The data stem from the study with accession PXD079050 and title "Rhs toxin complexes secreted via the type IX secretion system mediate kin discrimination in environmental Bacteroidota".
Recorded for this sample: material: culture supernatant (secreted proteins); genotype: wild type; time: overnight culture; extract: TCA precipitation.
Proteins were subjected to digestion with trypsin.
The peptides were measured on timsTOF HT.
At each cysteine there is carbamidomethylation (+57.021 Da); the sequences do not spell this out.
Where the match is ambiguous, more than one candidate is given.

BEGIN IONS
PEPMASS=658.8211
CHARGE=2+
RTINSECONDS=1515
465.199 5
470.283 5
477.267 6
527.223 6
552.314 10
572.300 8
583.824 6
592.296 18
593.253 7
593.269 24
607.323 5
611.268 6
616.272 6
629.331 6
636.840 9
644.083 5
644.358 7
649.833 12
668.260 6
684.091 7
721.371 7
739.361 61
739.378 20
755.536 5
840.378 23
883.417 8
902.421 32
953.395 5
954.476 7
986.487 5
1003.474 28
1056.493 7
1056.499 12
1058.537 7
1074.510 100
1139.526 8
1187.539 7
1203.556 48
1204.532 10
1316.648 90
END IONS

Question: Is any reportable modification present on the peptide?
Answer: No, there is none to report.

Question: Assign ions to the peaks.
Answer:
1074.510  y9
739.361  y6
1203.556  y10
902.421  y7
1003.474  y8
593.269  y10-H2O^2+
840.378  b7
592.296  y5
1056.499  y9-H2O
477.267  y4
465.199  int(EATY)

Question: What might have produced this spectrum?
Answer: IEATYFDKDSK
Estimated confidence: 99%

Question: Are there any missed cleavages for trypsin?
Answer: n = 1; after K8.

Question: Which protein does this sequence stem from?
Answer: SusC/RagA family TonB-linked outer membrane protein (D1632_13015, A0A3M7L928), residues 626 to 636.

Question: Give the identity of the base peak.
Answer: The signal at m/z 1074.510 is annotated y9: the last 9 residues (ATYFDKDSK), charge 1+.

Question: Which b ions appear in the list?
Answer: b7.